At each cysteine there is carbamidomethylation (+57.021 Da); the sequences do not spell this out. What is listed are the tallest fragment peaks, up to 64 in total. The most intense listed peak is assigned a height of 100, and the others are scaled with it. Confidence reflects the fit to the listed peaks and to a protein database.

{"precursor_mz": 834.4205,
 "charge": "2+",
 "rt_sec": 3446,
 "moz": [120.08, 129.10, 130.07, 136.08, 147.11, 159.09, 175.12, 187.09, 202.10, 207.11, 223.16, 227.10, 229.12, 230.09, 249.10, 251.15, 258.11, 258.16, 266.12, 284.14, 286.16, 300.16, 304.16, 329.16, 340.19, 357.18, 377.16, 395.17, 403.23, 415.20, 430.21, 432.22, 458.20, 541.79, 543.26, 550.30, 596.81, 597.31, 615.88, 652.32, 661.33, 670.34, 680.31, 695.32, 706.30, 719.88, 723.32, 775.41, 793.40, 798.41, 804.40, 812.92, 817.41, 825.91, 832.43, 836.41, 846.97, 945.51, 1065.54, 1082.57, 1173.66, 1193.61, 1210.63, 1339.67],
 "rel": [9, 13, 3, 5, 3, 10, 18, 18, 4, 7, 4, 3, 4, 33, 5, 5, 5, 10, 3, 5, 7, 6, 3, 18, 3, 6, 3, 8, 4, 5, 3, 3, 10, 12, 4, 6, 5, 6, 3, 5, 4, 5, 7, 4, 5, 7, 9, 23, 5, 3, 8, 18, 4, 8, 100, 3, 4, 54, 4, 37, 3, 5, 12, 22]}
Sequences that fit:
1. [+43.0058]-WVEQHLGPQFVER (confidence 99%)
Chemical formula: C76H110N22O21
Mass error: +2.9 ppm
Intensity explained: 75%
From protein: 5'(3')-deoxyribonucleotidase, cytosolic type (NT5C, Q8TCD5)
Protein positions: 115-127
Species: Homo sapiens
Neutral mass: 1666.826 Da
Marked peaks: 120.08 imm F, 159.09 imm W, 175.12 y1+, 202.10 a1+, 223.16 internal HL-CO, 229.12 internal VE, 230.09 b1+, 251.15 internal HL, 258.11 internal EQ, 266.12 internal QH, 304.16 y2+, 329.16 b2+, 357.18 internal VEQ, 377.16 internal EQH-H2O, 395.17 internal EQH, 403.23 y3+, 430.21 a3+, 458.20 b3+, 541.79 y9++, 550.30 y4+, 596.81 y10-H2O++, 597.31 y10-NH3++, 661.33 y5-NH3+, 670.34 y11++, 695.32 a5+, 706.30 b5-NH3+, 719.88 y12++, 723.32 b5+, 775.41 y6+, 825.91 parent-NH3++, 832.43 y7+, 836.41 b6+, 945.51 y8+, 1065.54 y9-NH3+, 1082.57 y9+, 1193.61 y10-NH3+, 1210.63 y10+, 1339.67 y11+

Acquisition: Sample source (organism): Homo sapiens. Experimental condition: clinical group: histologically normal; time: adult; material: natural killer cells; extract: basic reversed-phase peptide fractionation; method: basic reversed-phase fractionation, LTQ Orbitrap Elite; fraction: 02. The digesting enzyme was trypsin. The peptide ions were fragmented by HCD.